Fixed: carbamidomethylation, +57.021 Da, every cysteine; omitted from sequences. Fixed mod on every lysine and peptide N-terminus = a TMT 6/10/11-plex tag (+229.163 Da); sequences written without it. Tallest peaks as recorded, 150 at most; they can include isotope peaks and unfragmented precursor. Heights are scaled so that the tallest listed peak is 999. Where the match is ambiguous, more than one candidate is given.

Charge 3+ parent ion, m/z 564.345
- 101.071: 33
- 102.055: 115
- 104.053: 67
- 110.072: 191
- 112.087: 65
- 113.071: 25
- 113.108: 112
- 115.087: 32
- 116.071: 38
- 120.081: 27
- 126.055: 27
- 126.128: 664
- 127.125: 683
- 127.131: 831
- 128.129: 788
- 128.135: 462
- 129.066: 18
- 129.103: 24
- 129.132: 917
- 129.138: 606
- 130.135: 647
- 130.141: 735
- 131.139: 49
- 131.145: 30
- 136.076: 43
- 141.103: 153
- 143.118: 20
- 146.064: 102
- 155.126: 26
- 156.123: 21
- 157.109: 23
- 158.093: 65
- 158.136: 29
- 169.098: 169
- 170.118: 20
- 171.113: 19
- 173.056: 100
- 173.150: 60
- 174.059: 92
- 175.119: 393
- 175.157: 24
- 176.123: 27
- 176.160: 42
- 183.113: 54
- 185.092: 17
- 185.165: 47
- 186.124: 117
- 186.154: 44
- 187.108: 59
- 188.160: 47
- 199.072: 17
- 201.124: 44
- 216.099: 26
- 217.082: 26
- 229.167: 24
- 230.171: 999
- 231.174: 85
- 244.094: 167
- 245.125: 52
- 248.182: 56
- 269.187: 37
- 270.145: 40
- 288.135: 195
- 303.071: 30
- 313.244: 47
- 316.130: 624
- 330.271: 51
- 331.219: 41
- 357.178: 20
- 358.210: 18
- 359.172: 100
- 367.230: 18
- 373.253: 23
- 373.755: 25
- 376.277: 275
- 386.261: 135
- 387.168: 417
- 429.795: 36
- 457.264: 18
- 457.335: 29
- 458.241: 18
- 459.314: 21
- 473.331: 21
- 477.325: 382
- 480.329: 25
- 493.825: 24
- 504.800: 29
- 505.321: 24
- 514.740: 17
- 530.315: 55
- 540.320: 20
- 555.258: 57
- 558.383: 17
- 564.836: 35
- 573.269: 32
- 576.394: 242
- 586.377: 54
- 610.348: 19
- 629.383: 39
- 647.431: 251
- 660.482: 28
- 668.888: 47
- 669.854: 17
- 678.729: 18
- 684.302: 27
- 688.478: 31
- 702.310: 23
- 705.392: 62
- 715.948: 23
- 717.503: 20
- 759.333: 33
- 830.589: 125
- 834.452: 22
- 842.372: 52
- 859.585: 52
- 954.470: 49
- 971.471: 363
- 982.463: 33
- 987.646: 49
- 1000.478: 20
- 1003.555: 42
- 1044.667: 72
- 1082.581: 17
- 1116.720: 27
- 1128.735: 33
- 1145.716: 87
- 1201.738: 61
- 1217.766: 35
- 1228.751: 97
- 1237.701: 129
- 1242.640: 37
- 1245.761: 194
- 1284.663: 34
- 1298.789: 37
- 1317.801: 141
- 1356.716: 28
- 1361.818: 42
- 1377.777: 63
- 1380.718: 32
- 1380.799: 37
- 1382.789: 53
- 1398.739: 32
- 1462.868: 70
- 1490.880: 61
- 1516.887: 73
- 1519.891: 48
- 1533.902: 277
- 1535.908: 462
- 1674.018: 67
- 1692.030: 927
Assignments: 230.171 whole tag; 129.132 reporter; 127.131 reporter; 128.129 reporter; 130.141 reporter; 127.125 reporter; 126.128 reporter; 130.135 reporter; 129.138 reporter; 128.135 reporter; 175.119 y1; 1245.761 b8; 231.174 whole tag isotope; 112.087 imm R-NH3; 158.093 y1-NH3; 705.392 y7; 245.125 y2-NH3; 131.139 reporter; 1003.555 y10; 331.219 b1; 1298.789 b9-H2O; 429.795 b4++; 1217.766 a8; 101.071 imm Q; 688.478 b2; 131.145 reporter; 660.482 a2; 176.123 y1 isotope; 493.825 b5++; 157.109 y1-H2O; 373.253 b3++; 717.503 a3; 358.210 y3-NH3
Match: TKGLQGTTALSR
How sure: 0.90
Modifications: only the fixed ones
Formula: C67[13C]8H133N19[15N]2O22
Theoretical neutral mass: 1690.0143 Da
Explained intensity: 47%
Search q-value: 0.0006
Observed mass: 1690.013 Da
Residues whose order the peaks leave open: G6-T8, A9-S11

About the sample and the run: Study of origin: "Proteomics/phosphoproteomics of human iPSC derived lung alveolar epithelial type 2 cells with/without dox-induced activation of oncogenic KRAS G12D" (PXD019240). The sample is from Homo sapiens. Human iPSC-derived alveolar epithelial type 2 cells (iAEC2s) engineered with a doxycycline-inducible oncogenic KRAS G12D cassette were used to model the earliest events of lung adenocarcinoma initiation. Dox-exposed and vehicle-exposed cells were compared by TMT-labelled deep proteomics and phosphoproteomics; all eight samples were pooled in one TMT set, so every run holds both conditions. The sample: strain: iPSC line with NKX2-1 GFP and SFTPC tdTomato reporters; material: iPSC-derived alveolar epithelial type 2 cells; genotype: doxycycline-inducible KRAS G12D in AAVS1; extract: whole proteome; tmt mix: doxycycline vs vehicle. Protein cleavage by trypsin. Which instrument? Q Exactive HF-X. These are deconvoluted peaks, so an ion of higher charge, the precursor included, can appear at its 1+ m/z.